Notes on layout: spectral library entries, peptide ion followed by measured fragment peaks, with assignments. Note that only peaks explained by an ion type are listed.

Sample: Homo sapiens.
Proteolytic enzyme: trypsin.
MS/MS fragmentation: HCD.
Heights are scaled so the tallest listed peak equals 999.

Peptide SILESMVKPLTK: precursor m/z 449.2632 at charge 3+
[
129.102	159 y1-18;
130.086	48 y1-17;
147.113	85 y1;
173.128	999 a2;
199.180	188 int IL-28;
201.123	200 b2;
215.139	214 int LT;
227.175	83 int IL;
243.133	135 int LE;
248.160	50 y2;
314.207	40 b3;
330.165	53 int LES;
452.269	100 y8^2;
458.296	155 y4;
507.786	37 y9-18^2;
516.791	46 y9^2;
573.333	95 y10^2;
586.391	60 y5;
685.459	53 y6;
903.531	114 y8
]
Match confidence: very high

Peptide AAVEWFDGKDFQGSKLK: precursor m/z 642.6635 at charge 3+
[
115.087	550 a2;
120.081	475 imm. F;
129.102	722 y1-18;
143.081	671 b2;
147.113	276 y1;
159.091	439 imm. W;
201.123	423 int VE-28;
229.118	433 int VE;
242.149	492 b3;
260.197	247 y2;
371.192	243 b4;
532.345	277 y5;
554.311	286 y10^2;
611.825	353 y11^2;
685.358	658 y12^2;
778.398	999 y13^2;
833.914	289 y14-18^2;
842.919	646 y14^2;
892.452	290 y15^2;
922.497	199 y8
]
Match confidence: very high

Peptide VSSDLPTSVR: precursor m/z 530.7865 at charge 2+
[
158.092	93 y1-17;
159.113	266 a2;
175.119	681 y1;
187.108	199 b2;
280.164	112 y5^2;
290.098	155 int SSD;
559.319	999 y5;
672.404	323 y6;
787.431	132 y7;
874.465	463 y8;
961.492	319 y9
]
Match confidence: very high